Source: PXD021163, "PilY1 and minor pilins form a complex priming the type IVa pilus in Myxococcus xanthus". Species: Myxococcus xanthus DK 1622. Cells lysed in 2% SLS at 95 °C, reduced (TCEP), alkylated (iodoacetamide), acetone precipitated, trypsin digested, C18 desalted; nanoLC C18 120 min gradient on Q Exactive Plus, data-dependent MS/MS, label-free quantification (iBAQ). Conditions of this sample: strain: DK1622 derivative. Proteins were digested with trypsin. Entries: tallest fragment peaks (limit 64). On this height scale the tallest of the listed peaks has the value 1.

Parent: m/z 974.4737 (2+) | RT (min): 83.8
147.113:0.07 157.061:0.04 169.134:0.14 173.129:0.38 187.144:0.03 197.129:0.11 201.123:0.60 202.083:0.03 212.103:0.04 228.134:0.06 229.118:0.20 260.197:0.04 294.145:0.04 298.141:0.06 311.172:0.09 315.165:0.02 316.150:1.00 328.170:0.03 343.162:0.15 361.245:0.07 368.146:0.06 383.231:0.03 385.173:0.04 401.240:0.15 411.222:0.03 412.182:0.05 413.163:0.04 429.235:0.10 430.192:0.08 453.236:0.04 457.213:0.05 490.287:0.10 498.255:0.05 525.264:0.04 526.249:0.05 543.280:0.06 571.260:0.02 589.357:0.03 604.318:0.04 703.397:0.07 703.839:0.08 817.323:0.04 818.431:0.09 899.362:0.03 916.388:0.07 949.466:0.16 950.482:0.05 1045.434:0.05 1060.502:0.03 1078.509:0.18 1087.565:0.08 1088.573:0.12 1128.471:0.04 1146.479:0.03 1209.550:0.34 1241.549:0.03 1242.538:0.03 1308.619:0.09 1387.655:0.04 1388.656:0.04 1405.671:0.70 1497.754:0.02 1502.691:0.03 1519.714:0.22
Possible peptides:
#1 SIDINPVMEMDNVETIK: 0.99
Modified residues: none
Elemental formula: C82H138N20O30S2
Calculated mass: 1946.9329 Da
Explained intensity: 81%
From protein: Transcriptional regulator, LysR family (MXAN_1402, Q1DCG4)
Protein positions: 212-228
Species: Myxococcus xanthus
Observed mass: 1946.933 Da
Order not fixed by the main ion series: S1-I2
Labelled peaks:
- 147.11: y1
- 169.13: PV-CO internal
- 173.13: a2
- 197.13: PV internal
- 201.12: b2
- 212.10: NP internal
- 228.13: IN internal
- 229.12: ID internal
- 260.20: y2
- 298.14: b3-H2O
- 311.17: NPV internal
- 316.15: b3
- 328.17: PVM internal
- 343.16: DIN internal
- 361.25: y3
- 401.24: a4
- 411.22: b4-H2O
- 429.24: b4
- 457.21: PVME internal
- 490.29: y4
- 525.26: b5-H2O
- 526.25: b5-NH3
- 543.28: b5
- 589.36: y5
- 703.40: y6
- 818.43: y7
- 949.47: y8
- 1060.50: y9-H2O
- 1078.51: y9
- 1209.55: y10
- 1308.62: y11
- 1387.66: y12-H2O
- 1388.66: y12-NH3
- 1405.67: y12
- 1502.69: y13-NH3
- 1519.71: y13